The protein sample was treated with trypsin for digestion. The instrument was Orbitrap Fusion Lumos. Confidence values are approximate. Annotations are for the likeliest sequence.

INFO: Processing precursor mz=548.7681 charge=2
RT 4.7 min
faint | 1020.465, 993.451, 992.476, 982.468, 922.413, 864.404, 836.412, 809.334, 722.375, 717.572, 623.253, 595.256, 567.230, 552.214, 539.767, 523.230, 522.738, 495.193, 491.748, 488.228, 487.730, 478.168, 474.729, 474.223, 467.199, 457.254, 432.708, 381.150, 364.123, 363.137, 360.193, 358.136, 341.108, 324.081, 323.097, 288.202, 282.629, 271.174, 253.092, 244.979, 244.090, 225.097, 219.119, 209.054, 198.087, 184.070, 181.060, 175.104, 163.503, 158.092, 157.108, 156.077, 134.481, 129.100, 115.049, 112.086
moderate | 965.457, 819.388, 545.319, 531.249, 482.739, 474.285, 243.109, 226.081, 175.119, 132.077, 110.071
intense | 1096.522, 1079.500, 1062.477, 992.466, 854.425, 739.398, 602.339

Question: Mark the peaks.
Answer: {"175.119": "y1", "288.202": "y2", "474.285": "y3", "545.319": "y4", "602.339": "y5", "739.398": "y6", "854.425": "y7", "491.748": "y8^2+", "243.109": "b2", "358.136": "b3", "495.193": "b4", "552.214": "b5", "623.253": "b6", "809.334": "b7", "922.413": "b8", "157.108": "y1-H2O", "158.092": "y1-NH3", "271.174": "y2-NH3", "457.254": "y3-NH3", "722.375": "y6-NH3", "836.412": "y7-H2O", "965.457": "y8-NH3", "482.739": "y8-H2O^2+", "225.097": "b2-H2O", "226.081": "b2-NH3", "341.108": "b3-NH3", "478.168": "b4-NH3", "467.199": "a4", "595.256": "a6", "539.767": "parent-H2O^2+", "1096.522": "parent", "253.092": "internal-DH", "381.150": "internal-QDH", "110.071": "imm. H", "112.086": "imm. R-NH3"}

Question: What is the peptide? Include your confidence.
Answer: NQDHGAWLR (confident)

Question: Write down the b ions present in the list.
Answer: b2, b3, b4, b5, b6, b7 and b8.